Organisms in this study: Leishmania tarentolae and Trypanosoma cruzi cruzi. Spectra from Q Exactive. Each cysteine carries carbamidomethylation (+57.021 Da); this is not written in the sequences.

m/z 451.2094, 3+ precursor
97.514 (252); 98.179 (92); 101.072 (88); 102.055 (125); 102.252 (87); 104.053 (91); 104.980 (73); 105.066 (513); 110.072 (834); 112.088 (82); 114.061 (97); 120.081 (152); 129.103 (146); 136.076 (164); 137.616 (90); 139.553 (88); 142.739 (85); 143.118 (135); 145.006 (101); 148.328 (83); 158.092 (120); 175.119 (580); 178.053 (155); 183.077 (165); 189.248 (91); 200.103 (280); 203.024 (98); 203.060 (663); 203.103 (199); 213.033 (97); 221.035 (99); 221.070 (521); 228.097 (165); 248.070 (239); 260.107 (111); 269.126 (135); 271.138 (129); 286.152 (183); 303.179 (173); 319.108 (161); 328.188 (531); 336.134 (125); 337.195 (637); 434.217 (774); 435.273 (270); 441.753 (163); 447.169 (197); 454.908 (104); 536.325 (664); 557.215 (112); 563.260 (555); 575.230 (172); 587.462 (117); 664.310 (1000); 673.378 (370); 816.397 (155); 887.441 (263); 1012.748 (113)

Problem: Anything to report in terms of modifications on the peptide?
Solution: Negative.

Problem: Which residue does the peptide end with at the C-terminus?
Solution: R, that is, arginine.

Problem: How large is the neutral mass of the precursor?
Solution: M = (m/z − 1.00728) × 3 = 1350.606 Da.

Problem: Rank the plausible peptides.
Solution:
- SCAQAGLTEMQR (prob. 0.99)

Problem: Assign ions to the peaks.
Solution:
- imm(Q), 101.072
- imm(E), 102.055
- imm(M), 104.053
- imm(R-NH3), 112.088
- y1-NH3, 158.092
- y1, 175.119
- b2, 248.070
- int. AQA, 271.138
- y2-NH3, 286.152
- y2, 303.179
- b3, 319.108
- y3, 434.217
- b4, 447.169
- b6-H2O, 557.215
- y4, 563.260
- b6, 575.230
- y5, 664.310
- y7-H2O, 816.397
- y8-H2O, 887.441

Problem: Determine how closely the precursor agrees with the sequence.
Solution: theoretical_mz=451.2079; error=+3.2 ppm.

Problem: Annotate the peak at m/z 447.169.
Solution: m/z 447.169, ion b4, the first 4 residues (SCAQ), charge 1+.

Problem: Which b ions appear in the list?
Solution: b2, b3, b4 and b6.

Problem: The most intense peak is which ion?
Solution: m/z 664.310 is assigned as y5, that is, the last 5 residues (TEMQR), charge 1+.